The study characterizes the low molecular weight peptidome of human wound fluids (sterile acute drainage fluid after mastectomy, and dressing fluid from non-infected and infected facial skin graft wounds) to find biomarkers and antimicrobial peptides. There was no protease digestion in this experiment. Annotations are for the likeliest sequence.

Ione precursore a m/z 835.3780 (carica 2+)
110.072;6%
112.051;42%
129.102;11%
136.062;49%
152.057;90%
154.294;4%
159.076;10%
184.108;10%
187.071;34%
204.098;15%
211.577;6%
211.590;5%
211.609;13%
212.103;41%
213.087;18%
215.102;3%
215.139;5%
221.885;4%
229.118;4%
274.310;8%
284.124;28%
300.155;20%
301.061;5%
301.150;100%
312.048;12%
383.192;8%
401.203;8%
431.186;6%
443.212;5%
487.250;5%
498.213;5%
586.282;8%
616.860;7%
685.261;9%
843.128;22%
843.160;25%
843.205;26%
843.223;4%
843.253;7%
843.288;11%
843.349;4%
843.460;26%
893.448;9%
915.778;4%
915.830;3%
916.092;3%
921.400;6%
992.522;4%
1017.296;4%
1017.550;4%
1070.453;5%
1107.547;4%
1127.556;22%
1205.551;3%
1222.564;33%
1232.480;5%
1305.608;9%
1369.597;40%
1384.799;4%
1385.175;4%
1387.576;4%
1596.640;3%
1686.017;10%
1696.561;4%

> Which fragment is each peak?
{"204.10": "y2", "301.15": "y3", "187.07": "b2", "300.16": "b3", "401.20": "b4", "586.28": "b6", "893.45": "b9", "992.52": "b10", "1107.55": "b11", "1222.56": "b12", "1369.60": "b13", "284.12": "y3-NH3", "921.40": "y9-CH4SO", "383.19": "b4-H2O", "1205.55": "b12-NH3", "1305.61": "b13-CH4SO", "159.08": "a2", "110.07": "immonium H"}

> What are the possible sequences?
DALTNAVAHVDDM[+15.9949]PNA
Probability: 99%

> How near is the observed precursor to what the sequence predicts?
Expected m/z 835.3780; deviation +0.1 ppm.

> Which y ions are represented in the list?
y2 and y3.